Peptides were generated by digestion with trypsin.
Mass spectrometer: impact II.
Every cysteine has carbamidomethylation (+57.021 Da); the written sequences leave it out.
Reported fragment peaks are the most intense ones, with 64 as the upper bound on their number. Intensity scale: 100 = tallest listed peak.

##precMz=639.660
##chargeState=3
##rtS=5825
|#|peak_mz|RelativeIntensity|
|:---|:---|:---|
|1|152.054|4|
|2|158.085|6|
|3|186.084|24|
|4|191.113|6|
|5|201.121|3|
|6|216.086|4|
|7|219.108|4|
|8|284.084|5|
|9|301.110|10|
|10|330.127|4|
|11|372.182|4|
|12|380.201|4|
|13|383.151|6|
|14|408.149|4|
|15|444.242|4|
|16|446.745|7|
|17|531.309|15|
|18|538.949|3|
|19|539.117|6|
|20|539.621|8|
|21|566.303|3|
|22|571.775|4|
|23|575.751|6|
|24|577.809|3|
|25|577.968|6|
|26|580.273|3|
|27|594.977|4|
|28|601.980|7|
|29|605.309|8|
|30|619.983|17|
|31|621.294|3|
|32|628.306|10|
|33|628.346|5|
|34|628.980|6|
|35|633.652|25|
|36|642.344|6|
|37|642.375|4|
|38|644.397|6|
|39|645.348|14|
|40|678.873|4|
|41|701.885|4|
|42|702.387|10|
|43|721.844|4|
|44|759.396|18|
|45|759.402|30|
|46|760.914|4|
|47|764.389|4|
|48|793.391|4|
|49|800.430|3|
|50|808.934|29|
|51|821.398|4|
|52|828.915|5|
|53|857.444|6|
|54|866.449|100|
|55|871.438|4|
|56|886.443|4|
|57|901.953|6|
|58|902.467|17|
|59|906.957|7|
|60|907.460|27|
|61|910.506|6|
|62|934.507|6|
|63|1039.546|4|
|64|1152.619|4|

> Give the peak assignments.
m/z 186.08: b2
m/z 284.08: b3-NH3
m/z 301.11: b3
m/z 330.13: internal DVD
m/z 383.15: b4-NH3
m/z 446.75: y8-H2O++
m/z 531.31: y5
m/z 577.97: y15+++
m/z 628.31: b6
m/z 633.65: precursor-H2O+++
m/z 644.40: y6
m/z 645.35: y11++
m/z 701.89: y12++
m/z 759.40: y13++
m/z 800.43: y14-NH3++
m/z 808.93: y14++
m/z 857.44: y15-H2O++
m/z 866.45: y15++
m/z 901.95: y16++
m/z 910.51: y8
m/z 1039.55: y9
m/z 1152.62: y10

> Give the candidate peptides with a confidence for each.
NADVDIHLEEHLGIVDK
How sure: 0.99